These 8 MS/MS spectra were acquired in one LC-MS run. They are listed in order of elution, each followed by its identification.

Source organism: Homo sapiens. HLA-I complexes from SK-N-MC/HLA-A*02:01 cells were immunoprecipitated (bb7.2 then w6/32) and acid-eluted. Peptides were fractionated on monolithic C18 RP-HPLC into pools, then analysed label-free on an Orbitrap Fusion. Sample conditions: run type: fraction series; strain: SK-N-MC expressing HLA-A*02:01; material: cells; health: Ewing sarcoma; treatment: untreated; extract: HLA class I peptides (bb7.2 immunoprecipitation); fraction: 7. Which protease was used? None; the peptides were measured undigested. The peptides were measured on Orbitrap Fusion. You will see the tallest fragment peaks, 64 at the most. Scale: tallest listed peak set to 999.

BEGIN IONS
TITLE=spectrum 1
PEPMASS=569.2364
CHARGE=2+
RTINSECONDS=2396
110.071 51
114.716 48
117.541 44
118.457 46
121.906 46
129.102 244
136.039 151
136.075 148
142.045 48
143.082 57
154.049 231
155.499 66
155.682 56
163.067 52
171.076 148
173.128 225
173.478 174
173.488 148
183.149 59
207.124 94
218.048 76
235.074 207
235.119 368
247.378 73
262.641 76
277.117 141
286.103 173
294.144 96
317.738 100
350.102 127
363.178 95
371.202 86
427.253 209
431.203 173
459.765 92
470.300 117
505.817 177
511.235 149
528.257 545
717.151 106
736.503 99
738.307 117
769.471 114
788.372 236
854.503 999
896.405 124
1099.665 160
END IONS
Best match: SM(ox)DPYPHQF
Estimated confidence: high, 99%
Other possibilities: -
Cleavages seen: 5 of 8
Stretches of unproven order: S1-M2, P4-Y5, Q8-F9
Identified fragments: 110.07 immonium H, 136.08 immonium Y, 171.08 b2-CH4SO, 235.07 b2, 277.12 y2-NH3, 286.10 b3-CH4SO, 294.14 y2, 350.10 b3, 363.18 int PHQ, 431.20 y3, 528.26 y4, 788.37 y6

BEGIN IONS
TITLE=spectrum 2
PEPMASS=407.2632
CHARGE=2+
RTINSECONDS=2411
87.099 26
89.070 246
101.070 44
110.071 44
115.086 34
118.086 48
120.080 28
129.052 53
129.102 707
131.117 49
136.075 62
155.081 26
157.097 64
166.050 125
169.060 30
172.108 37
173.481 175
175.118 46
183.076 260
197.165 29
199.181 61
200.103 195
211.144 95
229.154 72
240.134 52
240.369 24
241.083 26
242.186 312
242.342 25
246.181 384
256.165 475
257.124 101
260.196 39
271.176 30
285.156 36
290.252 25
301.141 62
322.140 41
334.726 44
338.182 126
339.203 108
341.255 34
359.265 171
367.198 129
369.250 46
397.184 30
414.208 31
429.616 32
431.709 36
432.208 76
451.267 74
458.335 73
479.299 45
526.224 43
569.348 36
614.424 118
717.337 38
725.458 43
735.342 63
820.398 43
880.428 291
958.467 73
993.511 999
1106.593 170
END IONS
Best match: AQGVVLKV
Estimated confidence: high, 99%
Other possibilities: -
Cleavages seen: 6 of 7
Stretches of unproven order: A1-Q2
Identified fragments: 101.07 immonium Q, 118.09 y1, 172.11 a2, 183.08 b2-NH3, 200.10 b2, 229.15 y2-NH3, 246.18 y2, 256.17 int GVV, 257.12 b3, 285.16 int QGV, 338.18 b4-H2O, 341.26 y3-H2O, 359.27 y3, 369.25 int GVVL, 458.34 y4, 614.42 y6, 725.46 y7-NH3

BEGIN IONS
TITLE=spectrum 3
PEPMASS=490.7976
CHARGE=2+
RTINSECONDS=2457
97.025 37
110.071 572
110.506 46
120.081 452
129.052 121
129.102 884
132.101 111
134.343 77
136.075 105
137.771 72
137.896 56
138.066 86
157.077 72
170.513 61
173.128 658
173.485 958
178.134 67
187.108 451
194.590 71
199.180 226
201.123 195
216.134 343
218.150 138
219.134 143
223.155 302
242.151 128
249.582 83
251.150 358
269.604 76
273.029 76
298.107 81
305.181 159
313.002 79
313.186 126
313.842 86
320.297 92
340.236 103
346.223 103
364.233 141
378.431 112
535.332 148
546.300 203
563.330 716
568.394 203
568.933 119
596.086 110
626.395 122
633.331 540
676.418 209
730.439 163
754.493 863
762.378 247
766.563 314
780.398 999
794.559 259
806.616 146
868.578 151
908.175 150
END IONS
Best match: HLLQAISKA
Estimated confidence: high, 99%
Other possibilities: -
Cleavages seen: 5 of 8
Stretches of unproven order: H1-L2, Q4-A5, K8-A9
Identified fragments: 110.07 immonium H, 201.12 y2-NH3, 218.15 y2, 223.16 a2, 251.15 b2, 305.18 y3, 313.19 int LQA, 346.22 b3-H2O, 364.23 b3, 535.33 a5, 546.30 b5-NH3, 563.33 b5, 676.42 b6, 730.44 y7

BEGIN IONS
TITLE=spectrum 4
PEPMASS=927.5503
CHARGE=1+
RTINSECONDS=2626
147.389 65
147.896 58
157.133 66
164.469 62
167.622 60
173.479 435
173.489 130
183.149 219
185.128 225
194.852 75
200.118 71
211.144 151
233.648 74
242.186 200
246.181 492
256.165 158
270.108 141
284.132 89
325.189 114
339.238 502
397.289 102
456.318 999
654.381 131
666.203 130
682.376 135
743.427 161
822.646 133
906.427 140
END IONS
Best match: ALASEPLKV
Estimated confidence: high, 98%
Other possibilities: -
Cleavages seen: 4 of 8
Stretches of unproven order: A1-L2, S4-E5, P6-L7, K8-V9
Identified fragments: 157.13 a2, 183.15 int PL-CO, 185.13 b2, 211.14 int PL, 242.19 int LK, 246.18 y2, 256.17 b3, 325.19 b4-H2O, 339.24 int PLK, 456.32 y4, 654.38 y6-H2O, 682.38 b7, 743.43 y7

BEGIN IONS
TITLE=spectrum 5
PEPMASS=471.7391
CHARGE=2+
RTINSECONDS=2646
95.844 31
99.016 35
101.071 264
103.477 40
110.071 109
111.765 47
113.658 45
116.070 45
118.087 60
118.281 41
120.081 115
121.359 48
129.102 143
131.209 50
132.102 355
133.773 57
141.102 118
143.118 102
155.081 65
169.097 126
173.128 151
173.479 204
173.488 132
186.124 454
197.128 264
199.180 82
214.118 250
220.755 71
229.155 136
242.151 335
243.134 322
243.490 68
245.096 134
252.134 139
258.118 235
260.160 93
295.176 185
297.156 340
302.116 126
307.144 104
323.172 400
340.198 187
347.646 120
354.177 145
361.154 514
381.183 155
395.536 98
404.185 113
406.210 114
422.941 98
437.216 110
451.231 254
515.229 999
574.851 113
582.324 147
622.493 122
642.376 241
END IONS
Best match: NVM(ox)PGPAQI
Estimated confidence: high, 99%
Other possibilities: -
Cleavages seen: 5 of 8
Stretches of unproven order: N1-V2, P4-G5, P6-A7
Identified fragments: 101.07 immonium Q, 132.10 y1, 186.12 a2, 214.12 b2, 242.15 y2-H2O, 243.13 y2-NH3, 252.13 int PGP, 260.16 y2, 297.16 b3-CH4SO, 302.12 int M(ox)PG, 323.17 int PGPA, 354.18 int GPAQ, 361.15 b3, 451.23 b5-CH4SO, 515.23 b5, 582.32 y6

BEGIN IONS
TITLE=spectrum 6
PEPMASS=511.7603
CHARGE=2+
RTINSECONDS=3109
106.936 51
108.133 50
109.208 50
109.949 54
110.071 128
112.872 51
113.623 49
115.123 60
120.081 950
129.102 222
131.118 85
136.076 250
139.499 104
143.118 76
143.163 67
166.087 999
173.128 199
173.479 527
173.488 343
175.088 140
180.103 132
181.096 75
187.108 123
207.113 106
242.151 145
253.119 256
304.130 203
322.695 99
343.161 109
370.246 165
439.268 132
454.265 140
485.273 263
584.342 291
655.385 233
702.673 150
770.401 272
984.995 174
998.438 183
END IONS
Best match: KLQDVADSF
Estimated confidence: high, 99%
Other possibilities: -
Cleavages seen: 6 of 8
Stretches of unproven order: K1-Q3
Identified fragments: 120.08 immonium F, 166.09 y1, 242.15 int LQ, 253.12 y2, 343.16 int QDV, 370.25 b3, 485.27 b4, 584.34 b5, 655.39 b6, 770.40 b7

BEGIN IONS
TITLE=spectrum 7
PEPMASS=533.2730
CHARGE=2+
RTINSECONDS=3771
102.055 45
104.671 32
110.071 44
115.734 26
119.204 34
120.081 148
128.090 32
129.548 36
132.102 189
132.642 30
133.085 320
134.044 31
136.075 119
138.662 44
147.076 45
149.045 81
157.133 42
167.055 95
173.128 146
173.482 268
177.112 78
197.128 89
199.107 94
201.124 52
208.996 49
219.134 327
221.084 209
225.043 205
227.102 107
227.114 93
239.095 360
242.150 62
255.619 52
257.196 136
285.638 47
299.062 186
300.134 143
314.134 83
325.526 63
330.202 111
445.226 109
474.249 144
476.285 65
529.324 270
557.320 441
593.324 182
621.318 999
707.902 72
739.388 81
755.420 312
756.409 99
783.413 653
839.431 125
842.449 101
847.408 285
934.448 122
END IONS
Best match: RM(ox)GIFPESL
Estimated confidence: high, 99%
Other possibilities: -
Cleavages seen: 4 of 8
Stretches of unproven order: R1-I4, P6-E7
Identified fragments: 102.06 immonium E, 120.08 immonium F, 132.10 y1, 201.12 y2-H2O, 219.13 y2, 314.13 int PES, 445.23 y4, 474.25 b4, 557.32 b5-CH4SO, 593.32 a5, 621.32 b5, 783.41 b7-CH4SO, 847.41 b7, 934.45 b8

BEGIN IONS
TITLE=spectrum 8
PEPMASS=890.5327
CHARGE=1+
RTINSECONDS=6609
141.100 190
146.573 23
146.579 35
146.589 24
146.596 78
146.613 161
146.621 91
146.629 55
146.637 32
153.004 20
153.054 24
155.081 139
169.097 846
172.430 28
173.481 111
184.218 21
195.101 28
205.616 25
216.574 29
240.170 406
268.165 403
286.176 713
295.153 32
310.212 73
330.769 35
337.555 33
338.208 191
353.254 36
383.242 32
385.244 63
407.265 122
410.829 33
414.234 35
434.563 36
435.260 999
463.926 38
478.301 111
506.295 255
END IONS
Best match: (pyro)-QLIPAVPGI
Estimated confidence: fairly high, 95%
Other possibilities: -
Cleavages seen: 4 of 8
Stretches of unproven order: Q1-I3, P7-I9
Identified fragments: 141.10 int PA-CO, 155.08 int PG, 169.10 int PA, 268.17 y3-H2O, 286.18 y3, 310.21 a3, 338.21 b3, 385.24 y4, 407.27 a4, 435.26 b4, 478.30 a5, 506.30 b5